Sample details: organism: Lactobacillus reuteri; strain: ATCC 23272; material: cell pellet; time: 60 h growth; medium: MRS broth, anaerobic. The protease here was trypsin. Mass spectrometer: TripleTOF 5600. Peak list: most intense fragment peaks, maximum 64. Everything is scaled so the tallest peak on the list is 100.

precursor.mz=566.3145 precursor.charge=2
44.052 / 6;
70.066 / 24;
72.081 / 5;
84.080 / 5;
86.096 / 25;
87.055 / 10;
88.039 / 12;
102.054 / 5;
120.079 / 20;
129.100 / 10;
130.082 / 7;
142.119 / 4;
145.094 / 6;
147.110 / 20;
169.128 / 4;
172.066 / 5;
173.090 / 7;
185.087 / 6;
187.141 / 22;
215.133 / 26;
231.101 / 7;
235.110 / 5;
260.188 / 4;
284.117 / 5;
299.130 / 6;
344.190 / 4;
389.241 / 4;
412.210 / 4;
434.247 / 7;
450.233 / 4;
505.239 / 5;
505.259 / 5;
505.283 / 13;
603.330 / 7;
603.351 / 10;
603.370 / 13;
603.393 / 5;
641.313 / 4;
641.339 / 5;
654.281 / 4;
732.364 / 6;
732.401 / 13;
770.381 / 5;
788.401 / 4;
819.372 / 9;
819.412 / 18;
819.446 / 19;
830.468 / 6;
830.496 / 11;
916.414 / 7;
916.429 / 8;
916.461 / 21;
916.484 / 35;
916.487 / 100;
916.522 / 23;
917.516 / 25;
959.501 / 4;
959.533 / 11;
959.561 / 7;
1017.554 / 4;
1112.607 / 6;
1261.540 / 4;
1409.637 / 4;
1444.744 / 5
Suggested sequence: ATENITEIIK [95%]
Monoisotopic mass: 1130.6183 Da | Bonds covered: 5 of 9 | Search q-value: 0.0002 | Protein: Cysteine--tRNA ligase (cysS, A5VI99) | Location: 114-123 | Species: Limosilactobacillus reuteri | Neutral mass: 1130.614 Da | Residues whose order the peaks leave open: A1-T2, N4-I5, T6-I8
Fragment annotation: 86.096: imm. L/I; 147.110: y1; 603.370: y5; 830.496: y7; 959.533: y8; 87.055: imm. N; 129.100: y1-H2O; 130.082: y1-NH3; 173.090: b2; 145.094: a2; 284.117: b3-H2O; 84.080: imm. K-NH3; 102.054: imm. E; 260.188: y2